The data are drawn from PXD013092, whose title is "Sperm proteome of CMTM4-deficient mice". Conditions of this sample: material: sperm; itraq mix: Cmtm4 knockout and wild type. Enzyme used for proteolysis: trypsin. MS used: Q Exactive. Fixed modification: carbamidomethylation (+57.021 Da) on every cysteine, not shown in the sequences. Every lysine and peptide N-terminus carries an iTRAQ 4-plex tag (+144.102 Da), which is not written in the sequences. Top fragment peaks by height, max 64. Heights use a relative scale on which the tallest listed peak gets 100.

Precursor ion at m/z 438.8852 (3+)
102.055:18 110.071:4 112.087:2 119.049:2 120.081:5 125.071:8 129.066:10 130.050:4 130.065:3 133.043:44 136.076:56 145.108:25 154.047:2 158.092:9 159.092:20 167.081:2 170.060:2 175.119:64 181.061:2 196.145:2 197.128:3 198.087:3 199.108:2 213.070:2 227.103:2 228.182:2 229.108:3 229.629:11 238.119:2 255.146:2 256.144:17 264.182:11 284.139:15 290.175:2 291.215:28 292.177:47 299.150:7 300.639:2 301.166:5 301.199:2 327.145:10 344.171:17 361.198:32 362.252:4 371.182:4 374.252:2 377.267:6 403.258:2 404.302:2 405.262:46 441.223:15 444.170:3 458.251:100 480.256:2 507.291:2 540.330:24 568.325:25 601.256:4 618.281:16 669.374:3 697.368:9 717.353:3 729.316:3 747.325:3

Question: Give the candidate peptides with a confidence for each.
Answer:
1) FLYECPWR, 0.99

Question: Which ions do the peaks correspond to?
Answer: 102.055 imm E | 112.087 imm R-NH3 | 120.081 imm F | 133.043 imm C(cam) | 136.076 imm Y | 145.108 tag ion | 158.092 y(1)-NH3 | 159.092 imm W | 175.119 y(1) | 229.629 y(3)^2 | 256.144 internal-PW-CO | 264.182 a(1) | 284.139 internal-PW | 292.177 b(1) | 344.171 y(2)-NH3 | 361.198 y(2) | 377.267 a(2) | 405.262 b(2) | 441.223 y(3)-NH3 | 444.170 internal-CPW | 458.251 y(3) | 540.330 a(3) | 568.325 b(3) | 601.256 y(4)-NH3 | 618.281 y(4) | 669.374 a(4) | 697.368 b(4) | 729.316 y(5)-H2O | 747.325 y(5)

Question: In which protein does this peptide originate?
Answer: Pyruvate carboxylase, mitochondrial (Pc, Q05920), residues 618 to 625; the same sequence is also encoded elsewhere (other genes: 1).

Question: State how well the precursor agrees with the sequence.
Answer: Taking 438.8856 as the calculated m/z, the error equals -0.8 ppm.